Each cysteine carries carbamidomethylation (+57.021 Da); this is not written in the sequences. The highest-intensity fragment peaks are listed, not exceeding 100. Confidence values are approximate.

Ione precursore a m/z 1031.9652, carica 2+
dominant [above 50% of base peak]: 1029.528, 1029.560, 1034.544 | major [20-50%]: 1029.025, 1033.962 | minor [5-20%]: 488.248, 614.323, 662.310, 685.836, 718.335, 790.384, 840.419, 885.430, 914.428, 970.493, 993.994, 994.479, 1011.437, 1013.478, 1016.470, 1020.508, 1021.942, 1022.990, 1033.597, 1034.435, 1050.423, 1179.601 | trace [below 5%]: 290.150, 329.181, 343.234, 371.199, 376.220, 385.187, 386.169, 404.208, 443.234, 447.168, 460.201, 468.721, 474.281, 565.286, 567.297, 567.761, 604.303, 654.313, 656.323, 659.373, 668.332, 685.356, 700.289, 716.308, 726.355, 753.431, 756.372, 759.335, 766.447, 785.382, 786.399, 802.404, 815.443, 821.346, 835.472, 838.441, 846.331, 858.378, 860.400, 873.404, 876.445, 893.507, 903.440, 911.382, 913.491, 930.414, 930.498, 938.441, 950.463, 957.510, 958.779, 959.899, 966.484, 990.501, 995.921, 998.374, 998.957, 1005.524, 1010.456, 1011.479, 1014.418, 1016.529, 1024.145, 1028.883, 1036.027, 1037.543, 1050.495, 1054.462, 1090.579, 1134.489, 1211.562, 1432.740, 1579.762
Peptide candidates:
1) LQEIWDEVGESDDERDK (good)
Elemental formula: C86H131N23O36; Mass error: +1.5 ppm; Intensity explained: 6%; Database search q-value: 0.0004
Ions assigned: 371.199 = b3, 662.310 = y5, 759.335 = y6-H2O, 785.382 = b6, 911.382 = y15 2+, 914.428 = b7, 1013.478 = b8, 1050.423 = y9

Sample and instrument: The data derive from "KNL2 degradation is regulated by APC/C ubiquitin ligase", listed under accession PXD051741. Derived from Arabidopsis thaliana. Conditions of this sample: extract: IgG bead affinity purification, in-gel tryptic digest. Digested with trypsin. Acquired on maXis.